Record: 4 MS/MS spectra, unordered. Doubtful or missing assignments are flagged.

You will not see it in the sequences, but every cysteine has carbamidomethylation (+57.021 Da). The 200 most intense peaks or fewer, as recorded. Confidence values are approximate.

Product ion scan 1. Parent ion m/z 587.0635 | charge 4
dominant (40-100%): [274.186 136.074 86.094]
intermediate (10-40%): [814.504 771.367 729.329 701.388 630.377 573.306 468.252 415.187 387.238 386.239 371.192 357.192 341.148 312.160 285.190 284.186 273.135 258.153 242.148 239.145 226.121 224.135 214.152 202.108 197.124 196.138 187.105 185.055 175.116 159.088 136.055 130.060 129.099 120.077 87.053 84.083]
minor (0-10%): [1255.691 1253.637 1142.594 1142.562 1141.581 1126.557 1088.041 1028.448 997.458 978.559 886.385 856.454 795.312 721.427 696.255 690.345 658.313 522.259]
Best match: LQELKDELGDNLYIAQLDVR
ID confidence: strong
Ion assignments: y2 = 274.186 | immonium L/I = 86.094 | immonium Y = 136.074 | y1 = 175.116 | y6 = 701.388 | b3 = 371.192 | a2 = 214.152 | b2-H2O = 224.135 | b2 = 242.148 | b7 = 856.454 | b10 = 1141.581

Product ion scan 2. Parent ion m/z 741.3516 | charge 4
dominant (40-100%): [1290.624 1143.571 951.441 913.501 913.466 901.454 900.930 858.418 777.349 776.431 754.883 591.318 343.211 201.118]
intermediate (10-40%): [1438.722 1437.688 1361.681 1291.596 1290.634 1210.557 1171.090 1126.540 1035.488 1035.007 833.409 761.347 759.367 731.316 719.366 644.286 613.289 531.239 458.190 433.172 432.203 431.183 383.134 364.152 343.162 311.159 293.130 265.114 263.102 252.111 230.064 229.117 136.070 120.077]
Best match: DLNDFATVNATYEAFFTEHNATFPAR
ID confidence: strong
Ion assignments: y8 = 913.466 | y15++ = 900.930 | y13++ = 754.883 | y10 = 1143.571 | y3 = 343.211 | b8-H2O = 858.418 | y16++ = 951.441 | b7 = 777.349 | y5 = 591.318 | y11 = 1290.624 | b4 = 458.190 | int(YEA) = 364.152 | y7-NH3 = 759.367 | y18-NH3++ = 1035.488 | b3 = 343.162 | y10-NH3 = 1126.540 | y12 = 1437.688 | b2 = 229.117

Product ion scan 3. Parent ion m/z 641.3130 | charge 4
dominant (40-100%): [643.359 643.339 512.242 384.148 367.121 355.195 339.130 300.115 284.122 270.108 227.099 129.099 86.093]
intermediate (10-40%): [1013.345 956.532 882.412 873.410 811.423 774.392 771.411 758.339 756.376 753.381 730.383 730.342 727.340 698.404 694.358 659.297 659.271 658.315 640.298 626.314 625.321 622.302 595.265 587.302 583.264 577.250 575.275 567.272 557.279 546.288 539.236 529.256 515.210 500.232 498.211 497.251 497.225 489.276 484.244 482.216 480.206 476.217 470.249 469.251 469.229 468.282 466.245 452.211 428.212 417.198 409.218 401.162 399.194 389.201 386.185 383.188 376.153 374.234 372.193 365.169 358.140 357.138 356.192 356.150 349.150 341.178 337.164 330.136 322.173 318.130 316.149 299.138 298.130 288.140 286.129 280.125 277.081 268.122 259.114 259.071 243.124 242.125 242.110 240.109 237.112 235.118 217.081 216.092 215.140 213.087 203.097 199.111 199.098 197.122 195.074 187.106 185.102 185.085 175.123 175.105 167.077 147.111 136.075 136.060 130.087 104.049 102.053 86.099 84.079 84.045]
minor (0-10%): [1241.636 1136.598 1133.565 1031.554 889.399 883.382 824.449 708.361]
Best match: TTDVTGTIELPEGVEM(+15.99)VMPGDNIK
ID confidence: moderate
Lower-ranked matches: TTDVTGTIELPEGVEMVM(+15.99)PGDNIK - very weak
Same sequence; the site is what is uncertain.
Ion assignments for the first candidate: y6 = 643.339 | b3-H2O = 300.115 | immonium L/I = 86.099 | b3 = 318.130 | y6-H2O = 625.321 | y1 = 147.111 | immonium E-H2O = 84.045 | y7 = 774.392 | immonium E = 102.053 | y3 = 374.234 | a2 = 175.105 | immonium K-NH3 = 84.079 | b4 = 417.198 | y5-NH3 = 529.256 | b4-H2O = 399.194 | y4 = 489.276 | y6++ = 322.173 | a4 = 389.201 | b5-H2O = 500.232 | y1-NH3 = 130.087 | b7-H2O = 658.315 | y5 = 546.288 | y6-NH3 = 626.314 | b6 = 575.275 | y7-H2O = 756.376

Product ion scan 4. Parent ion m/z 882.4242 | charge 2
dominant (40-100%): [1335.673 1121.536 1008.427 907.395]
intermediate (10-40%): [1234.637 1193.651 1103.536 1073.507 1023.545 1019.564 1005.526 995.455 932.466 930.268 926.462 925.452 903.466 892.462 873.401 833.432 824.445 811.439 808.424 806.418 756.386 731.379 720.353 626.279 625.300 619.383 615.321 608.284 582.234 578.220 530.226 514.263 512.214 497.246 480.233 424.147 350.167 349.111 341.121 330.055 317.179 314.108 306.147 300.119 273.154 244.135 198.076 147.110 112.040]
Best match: AGNGETILTSELYTS(+79.97)K
ID confidence: strong
Lower-ranked matches: AGNGETILTSELYT(+79.97)SK - very weak
Same sequence; the site is what is uncertain.
Ion assignments for the first candidate: y8 = 1008.427 | b8 = 756.386 | b6-H2O = 512.214 | precursor-H2O++ = 873.401 | y1 = 147.110 | y2 = 314.108 | y3-H3PO4 = 317.179 | y4 = 578.220 | b7-NH3 = 626.279 | b11 = 1073.507

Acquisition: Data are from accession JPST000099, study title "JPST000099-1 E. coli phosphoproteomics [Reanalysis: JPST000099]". Species of origin: Escherichia coli. Enzymatic digestion was performed using trypsin. The data come from TripleTOF 5600.